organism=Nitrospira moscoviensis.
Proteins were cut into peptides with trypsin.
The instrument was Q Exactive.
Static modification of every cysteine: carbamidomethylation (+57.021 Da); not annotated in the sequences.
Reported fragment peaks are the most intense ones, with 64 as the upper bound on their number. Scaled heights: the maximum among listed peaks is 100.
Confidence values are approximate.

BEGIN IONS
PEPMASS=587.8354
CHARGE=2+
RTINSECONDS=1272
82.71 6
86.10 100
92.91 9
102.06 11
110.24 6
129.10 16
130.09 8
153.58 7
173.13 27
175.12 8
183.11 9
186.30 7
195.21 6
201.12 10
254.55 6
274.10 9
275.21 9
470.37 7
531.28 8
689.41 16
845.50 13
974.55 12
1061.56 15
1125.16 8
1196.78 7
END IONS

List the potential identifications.
ISEGVAETIKK
ID confidence: 99%

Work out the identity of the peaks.
* 86.10 = imm. L/I
* 102.06 = imm. E
* 129.10 = y1-H2O
* 130.09 = y1-NH3
* 173.13 = a2
* 183.11 = b2-H2O
* 201.12 = b2
* 274.10 = int(SEG)
* 275.21 = y2
* 531.28 = y10²⁺
* 689.41 = y6
* 845.50 = y8
* 974.55 = y9
* 1061.56 = y10

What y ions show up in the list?
y2, y6, y8, y9 and y10.

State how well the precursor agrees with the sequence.
The theoretical m/z is 587.8375, which gives an error of -3.6 ppm.

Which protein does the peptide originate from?
Phosphate acyltransferase (plsX, A0A0K2G901), residues 234 to 244.